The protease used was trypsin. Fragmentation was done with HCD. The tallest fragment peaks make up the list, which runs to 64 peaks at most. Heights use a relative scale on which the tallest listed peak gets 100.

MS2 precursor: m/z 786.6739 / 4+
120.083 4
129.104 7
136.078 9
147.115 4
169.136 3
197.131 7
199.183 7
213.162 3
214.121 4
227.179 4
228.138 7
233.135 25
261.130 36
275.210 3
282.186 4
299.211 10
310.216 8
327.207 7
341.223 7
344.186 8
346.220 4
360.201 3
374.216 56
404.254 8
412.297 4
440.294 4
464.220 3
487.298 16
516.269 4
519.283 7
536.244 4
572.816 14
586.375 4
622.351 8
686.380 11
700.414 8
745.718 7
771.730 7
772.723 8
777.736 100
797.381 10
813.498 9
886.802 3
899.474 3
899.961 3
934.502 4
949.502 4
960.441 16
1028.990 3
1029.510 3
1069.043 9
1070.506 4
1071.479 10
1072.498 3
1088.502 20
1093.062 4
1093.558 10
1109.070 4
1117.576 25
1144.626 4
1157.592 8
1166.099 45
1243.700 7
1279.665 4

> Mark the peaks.
y1 147.115
y2 275.210
y3 404.254
y4 519.283
y6 797.381
y7 960.441
y8 1088.502
y15^2 934.502
y18^2 1069.043
y19^2 1117.576
y20^2 1166.099
y20^3 777.736
y23^2 1279.665
b2 261.130
b3 374.216
b4 487.298
b5 586.375
b7 700.414
b8 813.498
y1-H2O 129.104
y8-NH3 1071.479
y8-NH3^2 536.244
y19-NH3^2 1109.070
y20-NH3^2 1157.592
b2-CH4SO 197.131
b3-CH4SO 310.216
a2 233.135
a3 346.220
internal LL-CO 199.183
internal LV 213.162
internal VGG 214.121
internal LL 227.179
internal NL 228.138
internal NLV 327.207
internal LVQ 341.223
internal PPGPD 464.220
immonium Y 136.078

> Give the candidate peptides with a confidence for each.
M(+15.99)LLLVGGLPPGPDRLPSNLVQYYDDEKK [very strong]

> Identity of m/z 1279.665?
The signal at m/z 1279.665 is annotated y23^2: the last 23 residues (GGLPPGPDRLPSNLVQYYDDEKK), charge 2+.

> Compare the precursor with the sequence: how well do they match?
Compared with the calculated m/z (786.6666), the error amounts to +9.3 ppm.

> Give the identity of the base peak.
What appears at m/z 777.736 is y20^3, namely the last 20 residues (PPGPDRLPSNLVQYYDDEKK), charge 3+.

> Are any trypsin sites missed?
The enzyme failed to cut after R14 and K27, giving a count of 2.